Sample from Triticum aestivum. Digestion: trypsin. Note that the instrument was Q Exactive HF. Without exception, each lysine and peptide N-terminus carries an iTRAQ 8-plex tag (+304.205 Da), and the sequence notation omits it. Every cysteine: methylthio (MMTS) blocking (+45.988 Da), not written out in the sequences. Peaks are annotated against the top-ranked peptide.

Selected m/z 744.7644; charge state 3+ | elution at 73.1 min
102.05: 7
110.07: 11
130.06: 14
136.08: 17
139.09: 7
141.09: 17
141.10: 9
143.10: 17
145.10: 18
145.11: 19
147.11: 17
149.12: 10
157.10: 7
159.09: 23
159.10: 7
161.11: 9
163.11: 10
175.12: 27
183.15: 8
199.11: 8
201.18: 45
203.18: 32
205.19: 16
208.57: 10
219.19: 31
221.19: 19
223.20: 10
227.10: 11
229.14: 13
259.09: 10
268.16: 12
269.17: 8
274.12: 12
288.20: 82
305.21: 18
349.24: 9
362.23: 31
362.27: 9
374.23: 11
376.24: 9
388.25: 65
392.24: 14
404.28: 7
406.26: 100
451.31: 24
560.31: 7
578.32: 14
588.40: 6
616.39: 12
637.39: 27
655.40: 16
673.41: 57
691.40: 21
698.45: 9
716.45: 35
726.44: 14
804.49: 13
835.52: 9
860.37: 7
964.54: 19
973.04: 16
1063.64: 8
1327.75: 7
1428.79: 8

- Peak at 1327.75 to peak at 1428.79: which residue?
  The step is 101.04; threonine (T) has residue mass 101.05 and matches it.

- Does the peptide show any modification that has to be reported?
  No, there is none to report.

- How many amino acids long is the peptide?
  13 residues in total.

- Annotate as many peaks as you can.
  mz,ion
175.12,y1 +R
288.20,y2 +L
835.52,y4 +KD
1063.64,y6 +LD
1327.75,y8 +TY
1428.79,y9 +T
392.24,b1 +S
578.32,b2 +W
691.40,b3 +L
804.49,b4 +L
973.04,b11 2+
560.31,b2-H2O
964.54,b11-NH3 2+
136.08,Imm-Y
159.09,Imm-W

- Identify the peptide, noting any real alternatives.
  {"SWLLTTYLDKDLR": "99%"}

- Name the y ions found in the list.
  y1, y2, y4, y6, y8 and y9.

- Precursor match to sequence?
  Calculation gives m/z 744.7665, hence an error of -2.8 ppm.

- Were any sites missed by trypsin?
  1, namely after K10.

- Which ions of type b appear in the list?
  b1, b2, b3, b4 and b11.